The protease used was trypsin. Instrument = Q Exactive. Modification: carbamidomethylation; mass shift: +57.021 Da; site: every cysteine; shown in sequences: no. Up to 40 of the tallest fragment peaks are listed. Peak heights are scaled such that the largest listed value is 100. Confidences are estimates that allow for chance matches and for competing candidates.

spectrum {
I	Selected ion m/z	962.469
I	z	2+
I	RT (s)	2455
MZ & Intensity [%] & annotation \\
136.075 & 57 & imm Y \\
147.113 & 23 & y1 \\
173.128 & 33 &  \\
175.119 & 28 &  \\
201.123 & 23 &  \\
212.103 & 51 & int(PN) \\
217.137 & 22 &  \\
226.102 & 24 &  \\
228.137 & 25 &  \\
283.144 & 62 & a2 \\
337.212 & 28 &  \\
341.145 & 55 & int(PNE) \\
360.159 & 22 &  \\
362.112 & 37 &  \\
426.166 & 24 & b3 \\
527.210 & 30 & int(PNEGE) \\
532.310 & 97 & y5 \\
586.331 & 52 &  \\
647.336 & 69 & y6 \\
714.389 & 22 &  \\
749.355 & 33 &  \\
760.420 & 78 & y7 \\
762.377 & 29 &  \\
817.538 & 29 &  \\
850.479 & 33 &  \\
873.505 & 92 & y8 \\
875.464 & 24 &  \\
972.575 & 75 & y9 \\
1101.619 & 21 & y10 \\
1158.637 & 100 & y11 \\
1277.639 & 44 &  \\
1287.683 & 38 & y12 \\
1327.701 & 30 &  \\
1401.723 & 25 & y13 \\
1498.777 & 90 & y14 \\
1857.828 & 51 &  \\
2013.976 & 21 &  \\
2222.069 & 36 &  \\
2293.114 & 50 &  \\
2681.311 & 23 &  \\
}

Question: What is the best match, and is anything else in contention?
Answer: FYDPNEGEVLLDGTNIK (0.99)
Likely co-fragmented peptide: SLSTSLANTGGNRNEEASEIFASGTIVR [z=3] - y1 175.119, b2 201.123, y8 850.479, y21 2222.069, y22 2293.114, y26 2681.311